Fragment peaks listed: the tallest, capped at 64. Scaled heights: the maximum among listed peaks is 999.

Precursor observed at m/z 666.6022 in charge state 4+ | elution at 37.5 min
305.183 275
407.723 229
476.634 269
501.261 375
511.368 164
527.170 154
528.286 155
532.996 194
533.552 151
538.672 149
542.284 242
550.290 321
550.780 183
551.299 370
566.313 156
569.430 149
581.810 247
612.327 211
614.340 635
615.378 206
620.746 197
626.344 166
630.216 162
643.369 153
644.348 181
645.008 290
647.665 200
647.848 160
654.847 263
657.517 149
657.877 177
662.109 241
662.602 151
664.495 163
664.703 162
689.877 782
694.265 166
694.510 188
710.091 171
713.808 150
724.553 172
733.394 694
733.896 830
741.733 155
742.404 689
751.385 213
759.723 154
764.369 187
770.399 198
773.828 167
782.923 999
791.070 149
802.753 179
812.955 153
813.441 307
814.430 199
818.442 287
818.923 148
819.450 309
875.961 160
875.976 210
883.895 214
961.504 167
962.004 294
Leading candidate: RTWGLQATNAVSPLKEQIM[+15.9949]AFASK, 0.90
Chemical formula: C118H191N33O35S; Calculated monoisotopic mass: 2662.3901 Da; Mass error: -3.9 ppm; Explained intensity: 44%; Backbone bonds with an ion: 10 of 23; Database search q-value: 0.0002; From protein: Ubiquinone biosynthesis monooxygenase COQ6, mitochondrial (Coq6, Q8R1S0); Organism: Mus musculus
Fragment annotation:
- 782.923: y14^2+
- 733.896: y13^2+ isotope
- 689.877: y12^2+
- 733.394: y13^2+
- 742.404: b6
- 614.340: b5
- 501.261: b4
- 550.290: b10^2+
- 813.441: b7
- 962.004: y18^2+ isotope
- 818.442: y15^2+
- 305.183: y3
- 662.109: p-H2O^4+
- 802.753: y22^3+
- 657.877: y12-CH4SO^2+
- 961.504: y18^2+

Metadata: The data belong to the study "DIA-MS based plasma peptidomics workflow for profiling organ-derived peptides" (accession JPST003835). Species sampled: Mus musculus. Recorded for this sample: material: liver; extract: endogenous peptide extract. The peptides under study were measured in the absence of a protease digestion step. What were the spectra measured on? timsTOF HT.